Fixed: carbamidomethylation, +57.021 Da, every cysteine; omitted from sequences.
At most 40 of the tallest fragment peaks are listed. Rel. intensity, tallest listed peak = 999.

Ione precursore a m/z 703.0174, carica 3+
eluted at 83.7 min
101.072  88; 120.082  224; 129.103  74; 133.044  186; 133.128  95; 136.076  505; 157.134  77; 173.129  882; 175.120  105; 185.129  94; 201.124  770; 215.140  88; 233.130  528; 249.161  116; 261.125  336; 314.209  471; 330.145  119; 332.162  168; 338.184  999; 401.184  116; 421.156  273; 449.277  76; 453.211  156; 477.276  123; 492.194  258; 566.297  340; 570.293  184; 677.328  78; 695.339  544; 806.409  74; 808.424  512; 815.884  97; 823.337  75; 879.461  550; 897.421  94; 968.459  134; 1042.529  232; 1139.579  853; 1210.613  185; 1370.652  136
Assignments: 175.120: y1 +R | 338.184: y2 +Y | 453.211: y3 +D | 566.297: y4 +L | 695.339: y5 +E | 808.424: y6 +L | 879.461: y7 +A | 1042.529: y8 +Y | 1139.579: y9 +P | 570.293: y9++ | 1210.613: y10 +A | 1370.652: y11 +C | 815.884: y13++ +PY | 201.124: b2 +TV | 314.209: b3 +L | 477.276: b4 +Y | 897.421: b7 +PYC | 968.459: b8 +A | 677.328: y5-H2O | 173.129: a2 | 449.277: a4 | 157.134: int(AL-CO) | 185.129: int(AL) | 233.130: int(YP-CO) | 261.125: int(YP) | 332.162: int(APY) | 421.156: int(PYC) | 492.194: int(PYCA) | 133.044: imm(C(cam)) | 136.076: imm(Y)
Potential peptides:
  TVLYPYCAPYALELDYR - confident
Formula: C99H143N21O28S; Explained intensity: 90%; From protein: 2',5'-phosphodiesterase 12 (PDE12, Q6L8Q7); Precursor neutral mass: 2106.030 Da

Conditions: In terms of species, the sample is from Homo sapiens. Recorded for this sample: extract: whole proteome; method: triplex SILAC (light/medium/heavy), basic reversed-phase fractionation, Q Exactive; silac mix: light DMSO, medium lenalidomide 1 uM, heavy lenalidomide 10 uM; fraction: 15. The peptides result from digestion with trypsin. Fragment ions were generated by HCD.